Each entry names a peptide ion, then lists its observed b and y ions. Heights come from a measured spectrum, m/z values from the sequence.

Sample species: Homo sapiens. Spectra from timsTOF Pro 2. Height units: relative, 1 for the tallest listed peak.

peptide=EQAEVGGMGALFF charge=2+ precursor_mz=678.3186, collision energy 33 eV
258.108/0.19 "b2+"|313.155/0.36 "y2+"|329.146/0.42 "b3+"|458.188/0.38 "b4+"
557.257/0.09 "b5+"|614.278/0.53 "b6+"|671.299/0.39 "b7+"|685.338/0.21 "y6+"
799.381/0.46 "y8+"|802.340/0.10 "b8+"|859.361/0.50 "b9+"|898.449/0.36 "y9+"
930.399/1.00 "b10+"|1027.492/0.38 "y10+"|1043.483/0.47 "b11+"|1190.551/0.25 "b12+"

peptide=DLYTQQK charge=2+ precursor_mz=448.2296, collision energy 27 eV
229.118/0.06 "b2+"|275.171/0.13 "y2+"|392.182/0.03 "b3+"|403.230/0.08 "y3+"
493.229/0.06 "b4+"|504.278/0.28 "y4+"|621.288/0.04 "b5+"|667.341/1.00 "y5+"
780.425/0.08 "y6+"

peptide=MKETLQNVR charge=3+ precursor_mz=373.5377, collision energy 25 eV
274.187/0.31 "y2+"|388.230/0.34 "y3+"|389.185/0.46 "b3+"|490.233/0.25 "b4+"
494.283/0.40 "y8++"|516.289/1.00 "y4+"|629.373/0.27 "y5+"|730.421/0.21 "y6+"
859.463/0.24 "y7+"

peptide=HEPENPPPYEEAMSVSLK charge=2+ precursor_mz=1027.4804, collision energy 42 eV
267.109/0.51 "b2+"|493.204/0.42 "b4+"|607.247/1.00 "b5+"|704.300/0.39 "b6+"
1350.661/0.39 "y12+"|1447.714/0.46 "y13+"

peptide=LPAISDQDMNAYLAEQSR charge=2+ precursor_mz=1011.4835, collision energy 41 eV
390.210/1.00 "y3+"|395.265/0.68 "b4+"|482.297/0.75 "b5+"|519.252/0.42 "y4+"
590.289/0.64 "y5+"|597.324/0.42 "b6+"|703.373/0.72 "y6+"|725.383/0.38 "b7+"
840.410/0.56 "b8+"|866.437/0.27 "y7+"|937.474/0.32 "y8+"|971.450/0.53 "b9+"
1051.517/0.59 "y9+"|1085.493/0.27 "b10+"|1156.530/0.67 "b11+"|1182.557/0.49 "y10+"
1297.584/0.11 "y11+"|1432.678/0.38 "b13+"|1627.702/0.44 "y14+"

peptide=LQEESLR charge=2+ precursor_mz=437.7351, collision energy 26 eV
242.150/0.28 "b2+"|288.203/0.21 "y2+"|375.235/0.15 "y3+"|500.235/0.21 "b4+"
504.278/0.24 "y4+"|633.320/1.00 "y5+"|761.379/0.62 "y6+"

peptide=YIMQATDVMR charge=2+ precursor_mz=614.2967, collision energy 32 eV
405.228/0.94 "y3+"|520.255/0.72 "y4+"|607.291/0.54 "b5+"|621.302/1.00 "y5+"
692.340/0.31 "y6+"|820.398/0.52 "y7+"|922.434/0.86 "b8+"|951.439/0.85 "y8+"
1064.523/0.31 "y9+"